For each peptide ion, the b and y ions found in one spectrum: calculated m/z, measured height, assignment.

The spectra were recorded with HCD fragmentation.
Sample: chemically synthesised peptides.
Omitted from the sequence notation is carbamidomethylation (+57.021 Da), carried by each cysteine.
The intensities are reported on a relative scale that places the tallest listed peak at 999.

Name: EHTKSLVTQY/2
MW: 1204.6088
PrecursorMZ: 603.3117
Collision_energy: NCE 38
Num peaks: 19
182.0812 437 y1
267.1088 999 b2
310.1397 97 y2
348.6874 23 b6++
368.1565 269 b3
398.2216 21 b7++
411.1874 52 y3
448.7455 22 b8++
496.2514 52 b4
510.2558 3 y4
512.7747 9 b9++
583.2834 81 b5
623.3399 4 y5
696.3675 91 b6
795.4359 77 b7
838.4669 11 y7
896.4836 33 b8
939.5146 16 y8
1024.5422 9 b9

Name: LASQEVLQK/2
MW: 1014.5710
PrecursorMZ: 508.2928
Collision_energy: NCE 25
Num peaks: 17
147.1128 296 y1
185.1284 712 b2
244.1656 44 y4++
272.1605 67 b3
275.1714 71 y2
372.7162 33 y6++
388.2554 108 y3
400.2191 37 b4
416.2322 369 y7++
451.7507 97 y8++
487.3239 88 y4
529.2617 47 b5
616.3665 244 y5
628.3301 93 b6
744.4250 135 y6
831.4570 999 y7
902.4942 287 y8

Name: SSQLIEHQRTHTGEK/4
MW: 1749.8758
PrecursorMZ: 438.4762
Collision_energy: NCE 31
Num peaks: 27
147.1128 221 y1
175.0713 246 b2
217.6159 15 y4++
276.1554 26 y2
303.1299 39 b3
333.1768 131 y3
365.1881 81 y9+++
398.2034 26 b7++
408.2023 108 y10+++
414.7198 67 y7++
416.2140 56 b4
434.2245 299 y4
439.8935 38 b11+++
445.8970 327 y11+++
478.7491 224 y8++
483.5917 370 y12+++
492.5832 26 b13+++
547.2785 588 y9++
555.2885 89 y14+++
571.2834 40 y5
611.7998 999 y10++
659.3365 151 b11++
668.3419 872 y11++
672.3311 57 y6
724.8839 619 y12++
828.4323 33 y7
956.4908 60 y8

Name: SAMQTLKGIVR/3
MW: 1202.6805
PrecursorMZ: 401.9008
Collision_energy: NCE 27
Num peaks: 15
159.0764 204 b2
175.1190 81 y1
274.1874 24 y2
286.6976 42 y5++
343.2396 8 y6++
387.2714 10 y3
393.7634 128 y7++
444.2929 219 y4
457.7927 200 y8++
523.3130 999 y9++
558.8315 309 y10++
572.3879 164 y5
685.4719 121 y6
786.5196 284 y7
914.5782 49 y8